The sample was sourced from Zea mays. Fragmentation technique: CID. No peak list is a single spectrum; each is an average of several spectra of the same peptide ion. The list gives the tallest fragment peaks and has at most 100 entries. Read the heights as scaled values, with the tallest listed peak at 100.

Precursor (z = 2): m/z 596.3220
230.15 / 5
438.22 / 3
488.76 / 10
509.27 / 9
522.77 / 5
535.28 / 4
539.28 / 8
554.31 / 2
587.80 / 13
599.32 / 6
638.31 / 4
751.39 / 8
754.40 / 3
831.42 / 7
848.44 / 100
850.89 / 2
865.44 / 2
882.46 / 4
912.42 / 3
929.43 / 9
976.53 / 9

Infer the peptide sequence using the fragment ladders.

The precursor's neutral mass is 1190.629 Da, given m/z 596.3220 and charge 2+.

From the C-terminus, the y series, with water plus one proton (19.018) as its origin:
y 438.22: +419.20 = unidentified residues
y 509.27: +71.05 = A
y 638.31: +129.04 = E
y 751.39: +113.08 = L/I
y 848.44: +97.05 = P
y 976.53: +128.09 = K
Taking the last y ion from MH+ leaves 215.11 = a gap (could be N + T, or Q + S, in either order)

The b-ion series, read from the N-terminus, with a start of 1.007 (one proton):
b 554.31: +553.30 = unidentified residues
b 754.40: +200.09 = a gap (could be A + E, in either order)
b 882.46: +128.06 = Q
The last b ion falls 291.17 short of MH+ minus water, which corresponds to a gap (could be K + Y, in either order)

Partial sequence: <gap 215.11>KPLEAQ<gap 291.17>. Each L may be isoleucine.

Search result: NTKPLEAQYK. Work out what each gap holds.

The gap of 215.11 is NT, calculated 215.091.
The gap of 291.17 is YK, calculated 291.158.
The peptide's calculated mass is 1190.630 Da.

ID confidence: 0.99
Fragment ions: {"y7": 848.44, "precursor-NH3(2+)": 587.80, "y8(2+)": 488.76, "y4": 509.27, "y8": 976.53, "y6": 751.39, "y9(2+)": 539.28, "y7-NH3": 831.42, "int TK": 230.15, "y5": 638.31, "b8": 882.46, "b7": 754.40, "y3": 438.22, "b5": 554.31, "b8-NH3": 865.44}